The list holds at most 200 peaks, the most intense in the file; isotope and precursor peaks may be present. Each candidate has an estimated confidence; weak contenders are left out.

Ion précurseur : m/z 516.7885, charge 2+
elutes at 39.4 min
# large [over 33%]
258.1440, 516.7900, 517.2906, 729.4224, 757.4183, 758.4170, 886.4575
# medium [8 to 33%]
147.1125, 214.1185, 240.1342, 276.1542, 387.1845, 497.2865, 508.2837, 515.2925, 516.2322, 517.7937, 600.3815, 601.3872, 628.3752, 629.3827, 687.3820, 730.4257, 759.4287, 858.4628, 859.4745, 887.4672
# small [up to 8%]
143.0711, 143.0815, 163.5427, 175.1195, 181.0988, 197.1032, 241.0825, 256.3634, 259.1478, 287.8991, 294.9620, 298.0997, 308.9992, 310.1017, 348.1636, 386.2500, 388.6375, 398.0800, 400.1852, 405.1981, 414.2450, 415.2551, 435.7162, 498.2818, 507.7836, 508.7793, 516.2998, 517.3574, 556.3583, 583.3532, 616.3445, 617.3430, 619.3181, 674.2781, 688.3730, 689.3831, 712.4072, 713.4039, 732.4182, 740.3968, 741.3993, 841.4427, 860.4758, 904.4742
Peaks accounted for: 147.1125 (y1), 197.1032 (b2-NH3), 258.1440 (y2-H2O), 259.1478 (y2-H2O iso1), 276.1542 (y2), 386.2500 (a4), 387.1845 (y3-H2O), 405.1981 (y3), 414.2450 (b4), 415.2551 (internal SLTL), 497.2865 (b5-H2O), 507.7836 (precursor-H2O²⁺), 508.2837 (precursor-H2O²⁺ iso1), 516.7900 (precursor²⁺), 517.2906 (precursor²⁺ iso1), 517.7937 (precursor²⁺ iso2), 600.3815 (a6), 601.3872 (a6 iso1), 628.3752 (b6), 629.3827 (b6 iso1), 729.4224 (a7), 730.4257 (a7 iso1), 732.4182 (y6), 740.3968 (b7-NH3), 741.3993 (b7-NH3 iso1), 757.4183 (b7), 758.4170 (b7 iso1), 858.4628 (y8-H2O), 886.4575 (b8), 887.4672 (b8 iso1)
Top candidate: RGSLTLEEK [fairly confident]
Modifications: none
Elemental formula: C43H77N13O16
Calculated mass: 1031.5611 Da
Precursor mass error: +1.3 ppm
Intensity explained: 78%
Bonds covered: 5 of 8
Source protein: SCY1-like protein 2 (Scyl2, A0A0G2JVC2)
Position in protein: 679-687
Species: Rattus norvegicus
Order taken from the database: R1-S3, T5-L6

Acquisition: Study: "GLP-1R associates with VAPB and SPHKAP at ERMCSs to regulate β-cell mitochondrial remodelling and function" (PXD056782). The sample was sourced from Rattus norvegicus. The study asks how the activated GLP-1 receptor in pancreatic beta cells links to mitochondrial remodelling. Anti-FLAG co-immunoprecipitates from rat INS-1 832/3 cells stably expressing SNAP/FLAG-tagged human GLP-1R were analysed by label-free LC-MS/MS to define receptor interactors under vehicle versus brief agonist stimulation. Recorded for this sample: material: beta cell line (insulinoma cells); extract: anti-FLAG co-immunoprecipitate, on-bead tryptic digest. Protein digestion was performed with trypsin. Instrument: Q Exactive; fragmentation: HCD.